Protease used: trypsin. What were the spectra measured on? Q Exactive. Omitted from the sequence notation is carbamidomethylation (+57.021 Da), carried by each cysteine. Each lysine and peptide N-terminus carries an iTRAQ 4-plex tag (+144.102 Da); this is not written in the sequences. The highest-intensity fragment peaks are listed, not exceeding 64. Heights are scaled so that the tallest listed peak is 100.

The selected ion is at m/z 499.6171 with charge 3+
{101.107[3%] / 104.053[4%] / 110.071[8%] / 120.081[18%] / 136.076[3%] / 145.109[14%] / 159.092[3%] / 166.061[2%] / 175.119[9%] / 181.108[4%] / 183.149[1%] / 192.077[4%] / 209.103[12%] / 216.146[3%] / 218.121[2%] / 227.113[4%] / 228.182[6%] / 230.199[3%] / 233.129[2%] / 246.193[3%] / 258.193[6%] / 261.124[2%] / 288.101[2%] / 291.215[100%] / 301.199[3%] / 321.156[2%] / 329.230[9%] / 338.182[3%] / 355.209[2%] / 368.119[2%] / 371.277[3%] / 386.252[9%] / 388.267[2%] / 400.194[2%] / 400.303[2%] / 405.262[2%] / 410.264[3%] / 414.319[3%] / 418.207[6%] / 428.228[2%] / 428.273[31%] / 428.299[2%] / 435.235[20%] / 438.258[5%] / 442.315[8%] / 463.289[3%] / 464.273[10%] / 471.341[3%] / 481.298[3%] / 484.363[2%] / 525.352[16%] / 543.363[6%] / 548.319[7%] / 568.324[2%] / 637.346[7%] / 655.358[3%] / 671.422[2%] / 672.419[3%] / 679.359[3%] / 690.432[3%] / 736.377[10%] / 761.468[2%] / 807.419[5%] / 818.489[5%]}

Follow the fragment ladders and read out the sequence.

Precursor m/z = 499.6171, charge = 3+, neutral mass = 1495.829 Da.

The y ladder begins at 19.018 (water plus a proton) and is read from the C-terminus:
y1 175.119: +156.101 = R
y2 338.182: +163.063 = Y
y3 435.235: +97.053 = P
y4 548.319: +113.084 = L/I
y5 679.359: +131.040 = M
y6 736.377: +57.018 = G
y7 807.419: +71.042 = A
Last y -> MH+ (whole peptide): 689.42 = residues left unassigned

b series from the N-terminal end, starting value H+ (1.007):
b1 216.146: +215.139 = A with the terminal +144.10
b2 329.230: +113.084 = L/I
b3 442.315: +113.085 = L/I
b4 543.363: +101.048 = T
b5 690.432: +147.069 = F
b6 761.468: +71.036 = A
b7 818.489: +57.021 = G

Result: ALITFAGMIPYR, 1495.834 Da (calculated). These steps cannot tell L from I.

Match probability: 99%
Fragment ions: [(175.119, "y1"), (338.182, "y2"), (435.235, "y3"), (218.121, "y3++"), (548.319, "y4"), (679.359, "y5"), (736.377, "y6"), (807.419, "y7"), (216.146, "b1"), (329.230, "b2"), (442.315, "b3"), (543.363, "b4"), (690.432, "b5"), (761.468, "b6"), (818.489, "b7"), (321.156, "y2-NH3"), (418.207, "y3-NH3"), (525.352, "b4-H2O"), (672.419, "b5-H2O"), (414.319, "a3"), (104.053, "immonium M"), (120.081, "immonium F"), (136.076, "immonium Y"), (145.109, "intact tag")]